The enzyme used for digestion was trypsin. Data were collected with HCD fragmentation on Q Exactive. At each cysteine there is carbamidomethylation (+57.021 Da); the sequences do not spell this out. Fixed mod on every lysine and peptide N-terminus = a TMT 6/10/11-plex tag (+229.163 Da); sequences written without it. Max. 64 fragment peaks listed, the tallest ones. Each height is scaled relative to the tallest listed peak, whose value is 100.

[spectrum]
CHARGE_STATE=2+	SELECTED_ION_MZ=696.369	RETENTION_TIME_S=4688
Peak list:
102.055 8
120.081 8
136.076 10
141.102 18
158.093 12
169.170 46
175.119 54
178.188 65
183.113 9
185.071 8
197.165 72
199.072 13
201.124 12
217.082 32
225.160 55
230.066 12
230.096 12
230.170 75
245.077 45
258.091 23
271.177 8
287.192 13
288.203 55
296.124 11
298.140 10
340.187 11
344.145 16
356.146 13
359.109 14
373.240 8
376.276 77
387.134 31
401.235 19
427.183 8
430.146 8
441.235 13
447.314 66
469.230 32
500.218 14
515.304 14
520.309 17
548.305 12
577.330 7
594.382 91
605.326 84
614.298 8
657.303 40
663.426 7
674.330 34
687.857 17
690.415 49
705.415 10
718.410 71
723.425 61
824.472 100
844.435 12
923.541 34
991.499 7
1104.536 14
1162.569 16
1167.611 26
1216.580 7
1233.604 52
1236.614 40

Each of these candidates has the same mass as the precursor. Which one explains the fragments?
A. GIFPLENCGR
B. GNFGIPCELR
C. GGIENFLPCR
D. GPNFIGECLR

Answer: B

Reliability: 99%
Peaks accounted for:
102.055  E immonium
120.081  F immonium
158.093  y1-NH3
175.119  y1
230.170  cleaved tag
271.177  y2-NH3
287.192  b1
288.203  y2
373.240  a2
387.134  internal-PCE
401.235  b2
500.218  internal-IPCE
520.309  a3
548.305  b3
577.330  a4
605.326  b4
657.303  y5-NH3
674.330  y5
687.857  precursor-NH3²⁺
690.415  a5
718.410  b5
844.435  y7
991.499  y8
1104.536  b8